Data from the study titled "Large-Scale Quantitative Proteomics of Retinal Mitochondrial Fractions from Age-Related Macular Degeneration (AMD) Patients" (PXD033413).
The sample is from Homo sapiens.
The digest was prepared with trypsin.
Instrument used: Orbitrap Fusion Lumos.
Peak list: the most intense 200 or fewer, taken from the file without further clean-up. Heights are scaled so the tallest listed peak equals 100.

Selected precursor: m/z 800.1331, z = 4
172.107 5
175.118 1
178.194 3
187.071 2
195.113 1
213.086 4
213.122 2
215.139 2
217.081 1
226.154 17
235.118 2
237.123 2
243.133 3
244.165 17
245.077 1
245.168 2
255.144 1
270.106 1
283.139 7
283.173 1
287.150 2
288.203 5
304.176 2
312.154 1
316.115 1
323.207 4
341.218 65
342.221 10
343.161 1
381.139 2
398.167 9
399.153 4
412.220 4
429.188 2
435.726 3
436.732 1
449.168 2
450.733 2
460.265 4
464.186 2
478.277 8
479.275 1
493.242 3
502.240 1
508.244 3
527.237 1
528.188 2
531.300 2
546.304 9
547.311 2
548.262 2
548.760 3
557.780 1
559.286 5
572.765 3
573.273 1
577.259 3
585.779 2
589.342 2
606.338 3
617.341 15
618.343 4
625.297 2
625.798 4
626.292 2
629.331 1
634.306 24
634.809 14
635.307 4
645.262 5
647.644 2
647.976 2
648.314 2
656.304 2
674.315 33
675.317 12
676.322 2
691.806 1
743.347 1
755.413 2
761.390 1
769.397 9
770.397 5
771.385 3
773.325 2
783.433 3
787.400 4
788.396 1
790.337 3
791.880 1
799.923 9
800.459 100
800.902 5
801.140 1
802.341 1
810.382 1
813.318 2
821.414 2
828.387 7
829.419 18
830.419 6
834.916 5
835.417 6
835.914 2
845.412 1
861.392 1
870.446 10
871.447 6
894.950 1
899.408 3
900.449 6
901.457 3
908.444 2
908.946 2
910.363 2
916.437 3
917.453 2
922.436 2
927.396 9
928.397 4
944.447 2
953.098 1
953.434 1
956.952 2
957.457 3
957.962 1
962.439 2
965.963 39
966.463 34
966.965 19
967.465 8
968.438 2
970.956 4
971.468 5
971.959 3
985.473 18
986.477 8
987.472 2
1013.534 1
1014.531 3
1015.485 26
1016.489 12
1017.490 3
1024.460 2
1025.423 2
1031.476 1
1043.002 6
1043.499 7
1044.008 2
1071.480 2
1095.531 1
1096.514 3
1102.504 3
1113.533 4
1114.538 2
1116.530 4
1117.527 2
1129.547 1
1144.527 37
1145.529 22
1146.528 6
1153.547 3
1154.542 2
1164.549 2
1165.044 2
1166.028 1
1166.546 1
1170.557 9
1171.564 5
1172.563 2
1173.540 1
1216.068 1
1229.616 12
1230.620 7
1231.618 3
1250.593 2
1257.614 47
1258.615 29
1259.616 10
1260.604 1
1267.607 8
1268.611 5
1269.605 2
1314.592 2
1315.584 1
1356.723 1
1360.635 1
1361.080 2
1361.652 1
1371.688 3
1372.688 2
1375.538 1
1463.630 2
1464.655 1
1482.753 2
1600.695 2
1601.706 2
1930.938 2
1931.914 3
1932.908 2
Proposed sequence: FRLEAPDADELPKGEFDPGQDTYQHPPK (0.99)
Chemical formula: C143H209N37O47
Calculated mass: 3196.5102 Da
Matched intensity: 75%
Bonds covered: 22 of 27
Source protein: Aconitate hydratase, mitochondrial (ACO2, Q99798)
Position in protein: 522-549
Taxon: Homo sapiens
Observed mass: 3196.503 Da
Residues whose order the peaks leave open: F1-R2, L3-E4, P6-D7, G14-E15, P27-K28
Explained peaks:
341.22	y3
1257.61	b11
965.96	b17++
1144.53	b10
966.46	b17++ 13C
674.32	int(PKGEFD)
1258.62	b11 13C
1015.49	b9
634.31	y11++
1145.53	b10 13C
966.97	b17++ 13C2
985.47	y8
829.42	b7
244.17	y2
226.15	y2-H2O
617.34	b5
634.81	y11++ 13C
1016.49	b9 13C
1229.62	a11
675.32	int(PKGEFD) 13C
870.45	y7
342.22	y3 13C
1259.62	b11 13C2
398.17	int(DPGQ)
769.40	y6
546.30	b4
1170.56	y10
1267.61	y11
967.47	b17++ 13C3
986.48	y8 13C
478.28	y4
283.14	int(PGQ)
1230.62	a11 13C
1043.50	b19++ 13C
1146.53	b10 13C2
830.42	b7 13C
1043.00	b19++
900.45	b8
871.45	y7 13C
835.42	b15++ 13C
1268.61	y11 13C
834.92	b15++
1171.56	y10 13C
559.29	int(PKGEF)
770.40	y6 13C
1116.53	a10
1113.53	y9
323.21	y3-H2O
460.27	y4-H2O
399.15	int(PDAD)
412.22	int(PKGE)
970.96	y17++
625.80	y11-NH3++
635.31	y11++ 13C2
618.34	b5 13C
213.09	int(PD)
606.34	y5
508.24	b9++
1231.62	a11 13C2
435.73	y7++
957.46	b17-NH3++
901.46	b8 13C
577.26	y10-NH3++
1017.49	b9 13C2
548.76	y9-NH3++
243.13	int(LE)
493.24	y8++
572.77	b10++
1096.51	y9-NH3
287.15	b2-NH3
625.30	y11-H2O++
987.47	y8 13C2
304.18	b2
968.44	y8-NH3
589.34	a5
648.31	y17+++ 13C2
676.32	int(PKGEFD) 13C2
215.14	int(LE-CO)
1044.01	b19++ 13C2
429.19	int(YQH)
908.44	b16++
235.12	int(HP)
1165.04	b21++ 13C
1930.94	b17
245.17	y2 13C
450.73	b8++
585.78	y10++
962.44	y17-NH3++
449.17	int(GEFD)
956.95	b17-H2O++
1172.56	y10 13C2
187.07	int(DA)
1117.53	a10 13C
1269.61	y11 13C2
547.31	b4 13C
647.64	y17+++
1164.55	b21++
647.98	y17+++ 13C
835.91	b15++ 13C2
1114.54	y9 13C
908.95	b16++ 13C
1482.75	b13
1250.59	y11-NH3
922.44	y16++
548.26	y9-H2O++
957.96	b17-NH3++ 13C
217.08	int(DT)
810.38	b22+++
1360.64	b24++
1095.53	y9-H2O
761.39	b14-H2O++
195.11	int(PP)
245.08	int(DE)
953.10	b25+++
316.12	int(ADE)
270.11	int(DPG)
953.43	b25+++ 13C